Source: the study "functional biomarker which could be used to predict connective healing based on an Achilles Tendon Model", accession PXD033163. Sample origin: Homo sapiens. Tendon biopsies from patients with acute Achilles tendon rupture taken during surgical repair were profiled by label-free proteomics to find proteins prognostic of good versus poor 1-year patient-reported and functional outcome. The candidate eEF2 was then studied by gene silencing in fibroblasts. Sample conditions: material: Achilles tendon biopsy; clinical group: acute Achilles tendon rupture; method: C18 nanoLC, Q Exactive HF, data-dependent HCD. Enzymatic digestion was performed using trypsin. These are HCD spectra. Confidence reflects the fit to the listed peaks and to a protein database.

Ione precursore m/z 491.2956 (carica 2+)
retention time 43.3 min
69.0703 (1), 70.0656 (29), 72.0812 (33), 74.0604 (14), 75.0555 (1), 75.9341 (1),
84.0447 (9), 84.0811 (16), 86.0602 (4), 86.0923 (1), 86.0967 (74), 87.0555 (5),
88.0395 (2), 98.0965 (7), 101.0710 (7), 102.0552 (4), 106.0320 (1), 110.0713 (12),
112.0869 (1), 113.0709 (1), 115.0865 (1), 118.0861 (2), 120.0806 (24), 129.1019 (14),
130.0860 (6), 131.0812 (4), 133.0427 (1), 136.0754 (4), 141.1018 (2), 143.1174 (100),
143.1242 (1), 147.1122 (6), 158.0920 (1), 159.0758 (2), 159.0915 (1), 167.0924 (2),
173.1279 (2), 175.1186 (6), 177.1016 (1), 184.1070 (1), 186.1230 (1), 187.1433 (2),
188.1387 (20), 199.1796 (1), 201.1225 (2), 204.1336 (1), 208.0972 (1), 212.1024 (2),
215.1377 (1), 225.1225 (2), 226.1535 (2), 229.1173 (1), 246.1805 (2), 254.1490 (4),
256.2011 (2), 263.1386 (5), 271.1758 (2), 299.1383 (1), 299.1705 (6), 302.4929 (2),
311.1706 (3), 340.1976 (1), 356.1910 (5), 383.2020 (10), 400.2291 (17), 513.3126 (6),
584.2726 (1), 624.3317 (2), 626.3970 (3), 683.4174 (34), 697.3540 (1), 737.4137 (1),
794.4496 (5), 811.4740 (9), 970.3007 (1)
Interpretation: (+57.02)-LQGLIPGAR (0.90)
Chemical formula: C43H76N14O12; Precursor error: -0.1 ppm; Bond coverage: 6 of 8; Organism: Homo sapiens; Neutral mass: 980.577 Da
Ions assigned:
immonium P 70.0656
immonium Q-NH3 84.0447
immonium L/I 86.0967
immonium Q 101.0710
immonium R-NH3 112.0869
a1 143.1174
y1-NH3 158.0920
y1 175.1186
a2 271.1758
b2 299.1705
b3 356.1910
y4-NH3 383.2020
y4 400.2291
y5 513.3126
y6 626.3970
y7 683.4174
y8-NH3 794.4496
y8 811.4740